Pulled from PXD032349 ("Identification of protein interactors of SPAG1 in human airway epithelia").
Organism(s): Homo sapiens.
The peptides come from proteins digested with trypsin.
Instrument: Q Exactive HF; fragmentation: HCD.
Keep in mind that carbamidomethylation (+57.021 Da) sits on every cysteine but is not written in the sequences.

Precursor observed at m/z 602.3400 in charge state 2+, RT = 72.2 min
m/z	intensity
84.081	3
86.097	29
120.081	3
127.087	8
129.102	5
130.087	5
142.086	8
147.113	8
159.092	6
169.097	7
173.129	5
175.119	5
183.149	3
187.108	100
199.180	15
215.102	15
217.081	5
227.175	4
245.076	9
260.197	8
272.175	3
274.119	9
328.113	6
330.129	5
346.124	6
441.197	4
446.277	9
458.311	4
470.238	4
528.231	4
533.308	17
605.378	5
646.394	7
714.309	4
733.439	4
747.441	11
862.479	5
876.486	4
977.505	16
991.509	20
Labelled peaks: 175.119 is y1 +R, 458.311 is y4 +AVL, 605.378 is y5 +F, 733.439 is y6 +Q, 862.479 is y7 +E, 977.505 is y8 +D, 227.175 is b2 +LL, 199.180 is a2, 86.097 is immonium L/I, 120.081 is immonium F
Match: LLDEQFAVLR
Probability: 99%
Close rivals: none found
Elemental formula: C55H90N14O16
Precursor error: -0.4 ppm
Intensity explained: 23%
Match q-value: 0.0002
Protein: Huntingtin-interacting protein 1-related protein (HIP1R, O75146)
Position in protein: 616-625
Measured neutral mass: 1202.665 Da
Order not fixed by the main ion series: A7-L9
Probably mixed in: DVDETISWIK, 2+, precursor 603.31. Ions: 147.113 is y1, 215.102 is b2, 260.197 is y2, 330.129 is b3, 446.277 is y3, 533.308 is y4, 646.394 is y5, 747.441 is y6, 876.486 is y7, 991.509 is y8